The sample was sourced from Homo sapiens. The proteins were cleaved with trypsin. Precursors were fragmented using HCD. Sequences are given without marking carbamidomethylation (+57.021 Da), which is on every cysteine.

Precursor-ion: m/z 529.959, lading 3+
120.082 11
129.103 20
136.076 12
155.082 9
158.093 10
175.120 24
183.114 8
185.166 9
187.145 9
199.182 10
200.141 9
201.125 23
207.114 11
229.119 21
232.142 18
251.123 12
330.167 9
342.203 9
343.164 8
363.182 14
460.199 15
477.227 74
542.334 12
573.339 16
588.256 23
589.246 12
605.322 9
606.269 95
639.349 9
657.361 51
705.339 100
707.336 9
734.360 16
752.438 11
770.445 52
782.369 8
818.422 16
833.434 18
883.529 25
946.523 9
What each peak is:
y1 +R: 175.120
y2 +G: 232.142
y3 +M: 363.182
y4 +N: 477.227
y5 +E: 606.269
y6 +V: 705.339
y7 +L: 818.422
b5: 542.334
b6 +D: 657.361
b7 +I: 770.445
b8 +L: 883.529
y1-NH3: 158.093
y4-NH3: 460.199
y5-H2O: 588.256
y5-NH3: 589.246
b6-H2O: 639.349
b7-H2O: 752.438
a1: 129.103
internal LD-CO: 201.125
internal LD: 229.119
internal LDI: 342.203
internal VEN: 343.164
Top candidate: (carb)-LGSKLDILVENMGR
Est. probability: 0.99
Competing matches: none
Modified residues: carbamylation on the N-terminus; Chemical formula: C67H118N20O22S; Theoretical neutral mass: 1586.8450 Da; Explained intensity: 77%; Measured neutral mass: 1586.855 Da